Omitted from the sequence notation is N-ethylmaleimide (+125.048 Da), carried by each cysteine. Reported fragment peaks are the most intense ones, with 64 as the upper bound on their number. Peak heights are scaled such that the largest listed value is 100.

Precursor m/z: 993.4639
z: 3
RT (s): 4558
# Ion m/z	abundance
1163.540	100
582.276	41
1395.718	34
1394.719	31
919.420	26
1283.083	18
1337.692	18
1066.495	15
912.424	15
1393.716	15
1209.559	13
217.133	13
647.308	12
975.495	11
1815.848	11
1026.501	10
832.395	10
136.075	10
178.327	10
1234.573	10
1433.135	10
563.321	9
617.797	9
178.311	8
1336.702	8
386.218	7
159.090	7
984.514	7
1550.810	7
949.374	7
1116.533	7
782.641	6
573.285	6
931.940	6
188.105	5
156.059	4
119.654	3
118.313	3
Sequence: IGGWFSSMLHPSTSAGGAAPFSGQSEQQR [probable, 90%]
PTMs: none; Elemental formula: C129H192N38O42S; Calculated mass: 2977.3777 Da; Share of listed intensity explained: 54%; Cleavages seen: 10 of 28; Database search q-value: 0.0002
Annotation:
159.090,immonium W
582.276,y10^2+
617.797,y11^2+
647.308,y5
832.395,y7
919.420,y8
931.940,y19^2+
1066.495,y9
1116.533,b10
1163.540,y10
1209.559,y24^2+
1234.573,y11
1283.083,y25^2+
1433.135,y28^2+
1815.848,b19

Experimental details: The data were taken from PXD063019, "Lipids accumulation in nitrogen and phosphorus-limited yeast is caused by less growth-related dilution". The study's record names Yarrowia lipolytica and Rhodotorula toruloides. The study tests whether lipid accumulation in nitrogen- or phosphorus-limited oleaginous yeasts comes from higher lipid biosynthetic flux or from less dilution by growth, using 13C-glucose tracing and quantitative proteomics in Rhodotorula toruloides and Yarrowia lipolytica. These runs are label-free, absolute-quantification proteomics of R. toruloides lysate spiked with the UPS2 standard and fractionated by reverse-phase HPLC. Experimental condition: strain: IFO0880; material: cells; method: label-free data-dependent acquisition, Orbitrap Fusion Lumos. Peptides were produced with trypsin as the protease. The fragments were produced by HCD.